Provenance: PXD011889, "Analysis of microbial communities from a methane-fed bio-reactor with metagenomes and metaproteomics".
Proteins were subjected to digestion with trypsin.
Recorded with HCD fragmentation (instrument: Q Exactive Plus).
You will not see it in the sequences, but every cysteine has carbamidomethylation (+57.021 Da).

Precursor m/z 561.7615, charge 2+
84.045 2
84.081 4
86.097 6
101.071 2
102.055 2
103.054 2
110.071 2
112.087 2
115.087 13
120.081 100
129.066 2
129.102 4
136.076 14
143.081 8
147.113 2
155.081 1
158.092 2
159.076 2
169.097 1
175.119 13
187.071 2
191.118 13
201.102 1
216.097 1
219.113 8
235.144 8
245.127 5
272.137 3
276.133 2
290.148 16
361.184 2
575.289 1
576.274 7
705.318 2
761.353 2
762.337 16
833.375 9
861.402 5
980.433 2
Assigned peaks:
m/z 175.119: y1 +R
m/z 576.274: y5
m/z 705.318: y6 +E
m/z 762.337: y7 +G
m/z 833.375: y8 +A
m/z 980.433: y9 +F
m/z 143.081: b2 +AA
m/z 290.148: b3 +F
m/z 361.184: b4 +A
m/z 158.092: y1-NH3
m/z 272.137: b3-H2O
m/z 115.087: a2
m/z 101.071: internal AG-CO
m/z 129.066: internal AG
m/z 159.076: internal GE-CO
m/z 187.071: internal GE
m/z 191.118: internal AF-CO
m/z 219.113: internal AF
m/z 276.133: internal FAG
m/z 84.045: imm(E-H2O)
m/z 102.055: imm(E)
m/z 112.087: imm(R-NH3)
m/z 120.081: imm(F)
Best hit: AAFAGESQ(+0.98)ANR - 0.80 or AAFAGESQAN(+0.98)R - 0.10
Localization is not certain.